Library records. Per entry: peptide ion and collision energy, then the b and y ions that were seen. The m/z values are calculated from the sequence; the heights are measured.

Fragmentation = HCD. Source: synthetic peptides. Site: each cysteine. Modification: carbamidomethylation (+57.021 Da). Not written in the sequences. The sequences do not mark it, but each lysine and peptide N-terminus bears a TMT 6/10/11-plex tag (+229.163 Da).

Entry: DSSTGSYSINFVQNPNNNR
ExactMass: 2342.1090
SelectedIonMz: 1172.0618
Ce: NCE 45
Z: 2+
peak_mz: [175.119, 289.162, 345.197, 403.205, 432.229, 517.248, 519.261, 614.300, 620.309, 677.330, 728.343, 764.362, 856.402, 927.426, 955.470, 956.451, 1014.458, 1102.539, 1127.542, 1216.582, 1241.585, 1329.666, 1416.698]
relInt: [420, 130, 999, 110, 400, 40, 330, 380, 230, 270, 110, 390, 60, 180, 40, 20, 220, 30, 50, 40, 100, 30, 30]
assignment: ["y1", "y2", "b1", "y3", "b2", "y4", "b3", "y5", "b4", "b5", "y6", "b6", "y7", "b7", "y8", "y17 2+", "b8", "y9", "b9", "y10", "b10", "y11", "y12"]

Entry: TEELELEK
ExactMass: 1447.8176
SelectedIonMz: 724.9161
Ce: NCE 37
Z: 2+
peak_mz: [331.218, 376.276, 460.260, 505.318, 589.303, 618.402, 702.387, 747.445, 831.430, 860.529, 944.514, 989.572, 1073.556, 1118.614]
relInt: [420, 949, 589, 509, 999, 559, 519, 330, 949, 270, 340, 160, 310, 150]
assignment: ["b1", "y1", "b2", "y2", "b3", "y3", "b4", "y4", "b5", "y5", "b6", "y6", "b7", "y7"]

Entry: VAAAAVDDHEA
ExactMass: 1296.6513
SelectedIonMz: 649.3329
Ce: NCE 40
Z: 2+
peak_mz: [219.098, 356.156, 400.276, 471.313, 540.288, 542.350, 586.210, 604.809, 613.387, 685.279, 712.456, 756.316, 827.482, 942.509]
relInt: [20, 260, 629, 639, 180, 879, 30, 50, 999, 10, 200, 10, 270, 729]
assignment: ["y2", "y3", "b2", "b3", "b9 2+", "b4", "y5", "b10 2+", "b5", "y6", "b6", "y7", "b7", "b8"]

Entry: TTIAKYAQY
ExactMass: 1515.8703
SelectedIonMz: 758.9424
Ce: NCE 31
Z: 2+
peak_mz: [310.140, 331.218, 432.266, 487.326, 544.240, 545.350, 568.858, 604.376, 616.387, 668.405, 901.498, 972.535, 1085.619, 1136.708, 1186.667, 1207.745]
relInt: [40, 250, 240, 350, 10, 260, 450, 739, 230, 999, 170, 240, 120, 40, 180, 50]
assignment: ["y2", "b1", "b2", "b5 2+", "y4", "b3", "b6 2+", "b7 2+", "b4", "b8 2+", "y5", "y6", "y7", "b6", "y8", "b7"]

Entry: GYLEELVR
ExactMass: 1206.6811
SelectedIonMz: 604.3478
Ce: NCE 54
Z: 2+
peak_mz: [175.119, 274.187, 287.192, 387.271, 450.255, 516.314, 563.339, 645.357, 692.382, 821.424]
relInt: [999, 100, 460, 110, 599, 50, 320, 10, 360, 90]
assignment: ["y1", "y2", "b1", "y3", "b2", "y4", "b3", "y5", "b4", "b5"]

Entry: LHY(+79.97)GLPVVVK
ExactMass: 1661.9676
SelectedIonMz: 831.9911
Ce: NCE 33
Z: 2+
peak_mz: [343.254, 376.276, 447.228, 475.344, 480.313, 495.754, 545.288, 574.413, 594.823, 660.868, 673.481, 723.343, 770.534, 780.364, 883.618, 893.448, 940.639, 990.501, 1089.570, 1183.669, 1188.638, 1287.706, 1320.728]
relInt: [659, 769, 40, 440, 340, 20, 60, 350, 30, 380, 30, 210, 999, 160, 70, 609, 190, 10, 130, 100, 120, 120, 130]
assignment: ["b1", "y1", "b5 2+", "y2", "b2", "b6 2+", "b7 2+", "y3", "b8 2+", "y9 2+", "y4", "b3", "y5", "b4", "y6", "b5", "y7", "b6", "b7", "y8", "b8", "b9", "y9"]